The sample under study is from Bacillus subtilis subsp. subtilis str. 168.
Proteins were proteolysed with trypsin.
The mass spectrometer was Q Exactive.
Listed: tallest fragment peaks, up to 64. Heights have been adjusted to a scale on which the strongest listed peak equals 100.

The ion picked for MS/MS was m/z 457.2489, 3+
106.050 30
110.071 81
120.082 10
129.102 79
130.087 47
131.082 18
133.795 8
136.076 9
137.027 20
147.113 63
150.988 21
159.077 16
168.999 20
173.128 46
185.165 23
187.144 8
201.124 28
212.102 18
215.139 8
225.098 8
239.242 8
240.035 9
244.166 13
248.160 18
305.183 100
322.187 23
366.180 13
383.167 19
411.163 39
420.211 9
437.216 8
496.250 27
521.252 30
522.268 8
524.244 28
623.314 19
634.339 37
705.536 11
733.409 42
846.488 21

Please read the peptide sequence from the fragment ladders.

The precursor m/z of 457.2489 at charge 3+ translates to a neutral mass of 1368.725 Da.

y ions read from the C-terminal end; the starting point is water plus a proton (19.018):
y1 147.113: +128.095 = K
y2 248.160: +101.047 = T
y3 305.183: +57.023 = G
y4 420.211: +115.028 = tentatively D
y5 521.252: +101.041 = T
y6 634.339: +113.087 = L/I
y7 733.409: +99.070 = V
y8 846.488: +113.079 = L/I
From the end of the y ladder to the whole peptide (MH+): 523.24 = an unassigned stretch

In the b series, reading runs from the N-terminus and begins at a proton (1.007):
b2 201.124: +200.117 = a gap that could be L/I + S, or T + V
b ion 524.244: +323.120 = a gap that could be H + W

Sequence with mass gaps: (200.117 Da)(323.120 Da)LVLT(115.028 Da)GTK. Each L may be isoleucine.

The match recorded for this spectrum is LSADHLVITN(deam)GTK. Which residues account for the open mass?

200.117 Da is LS, whose residues add up to 200.116.
323.120 Da is ADH, whose residues add up to 323.123.
115.028 Da is N(deam), whose residues add up to 115.027.
Calculated mass 1368.725 Da; observed 1368.725 Da.

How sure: 0.99
Fragment annotation:
imm(H)	110.071
y1-H2O	129.102
y1-NH3	130.087
internal SA-CO	131.082
y1	147.113
internal SA	159.077
a2	173.128
internal IT-CO	187.144
b2	201.124
internal IT	215.139
a3	244.166
y2	248.160
y3	305.183
internal DHL	366.180
internal SADH	411.163
y4	420.211
internal ADHL	437.216
a5	496.250
y5	521.252
b5	524.244
y6	634.339
y7	733.409
y8	846.488